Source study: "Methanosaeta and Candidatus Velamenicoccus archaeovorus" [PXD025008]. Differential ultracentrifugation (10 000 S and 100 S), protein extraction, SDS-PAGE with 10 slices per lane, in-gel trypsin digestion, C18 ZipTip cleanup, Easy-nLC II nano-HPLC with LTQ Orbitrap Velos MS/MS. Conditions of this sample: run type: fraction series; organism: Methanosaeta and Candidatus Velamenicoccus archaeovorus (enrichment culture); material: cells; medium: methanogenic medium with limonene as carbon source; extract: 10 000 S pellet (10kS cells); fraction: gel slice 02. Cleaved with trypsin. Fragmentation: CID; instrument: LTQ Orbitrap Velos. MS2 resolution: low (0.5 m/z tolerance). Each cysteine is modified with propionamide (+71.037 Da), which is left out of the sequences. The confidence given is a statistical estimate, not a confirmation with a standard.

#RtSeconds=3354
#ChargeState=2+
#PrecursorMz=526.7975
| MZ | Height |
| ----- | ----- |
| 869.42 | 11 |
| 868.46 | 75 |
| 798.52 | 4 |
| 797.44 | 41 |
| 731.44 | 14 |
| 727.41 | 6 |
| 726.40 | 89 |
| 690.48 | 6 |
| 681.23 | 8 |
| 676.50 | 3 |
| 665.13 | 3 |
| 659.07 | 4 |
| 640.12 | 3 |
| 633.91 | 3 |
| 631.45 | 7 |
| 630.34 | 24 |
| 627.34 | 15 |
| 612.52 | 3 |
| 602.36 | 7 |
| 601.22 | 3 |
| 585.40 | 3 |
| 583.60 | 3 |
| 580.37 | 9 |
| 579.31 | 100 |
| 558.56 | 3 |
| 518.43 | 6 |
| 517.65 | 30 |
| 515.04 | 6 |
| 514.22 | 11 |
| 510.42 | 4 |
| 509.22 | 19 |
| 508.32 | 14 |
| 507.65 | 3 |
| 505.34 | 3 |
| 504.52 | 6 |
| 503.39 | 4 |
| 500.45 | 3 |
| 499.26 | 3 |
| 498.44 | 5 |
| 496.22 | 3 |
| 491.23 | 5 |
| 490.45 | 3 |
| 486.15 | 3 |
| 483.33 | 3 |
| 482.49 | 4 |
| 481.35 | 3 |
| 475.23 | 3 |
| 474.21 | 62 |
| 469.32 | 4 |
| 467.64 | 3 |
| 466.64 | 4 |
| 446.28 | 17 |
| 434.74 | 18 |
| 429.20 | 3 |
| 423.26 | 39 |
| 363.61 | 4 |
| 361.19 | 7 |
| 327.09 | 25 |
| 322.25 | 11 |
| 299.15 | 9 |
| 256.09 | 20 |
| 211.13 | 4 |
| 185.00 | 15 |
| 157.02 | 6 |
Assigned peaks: 322.25: y2 +FR, 423.26: y3 +T, 579.31: y5 +GV, 726.40: y6 +F, 797.44: y7 +A, 868.46: y8 +A, 434.74: y8(2+), 491.23: y9(2+) +L, 185.00: b2 +AL, 256.09: b3 +A, 327.09: b4 +A, 474.21: b5 +F, 630.34: b7 +GV, 731.44: b8 +T, 299.15: a4, 446.28: a5, 602.36: a7, 517.65: parent-H2O(2+), 475.23: b5+i, 580.37: y5+i, 631.45: b7+i, 727.41: y6+i, 798.52: y7+i, 869.42: y8+i
Potential peptides:
  ALAAFGVTFR [0.99]
Modifications: none; Elemental formula: C50H77N13O12; Calculated monoisotopic mass: 1051.5815 Da; Precursor error: -1.0 ppm; Bonds covered: 7 of 9; Observed mass: 1051.580 Da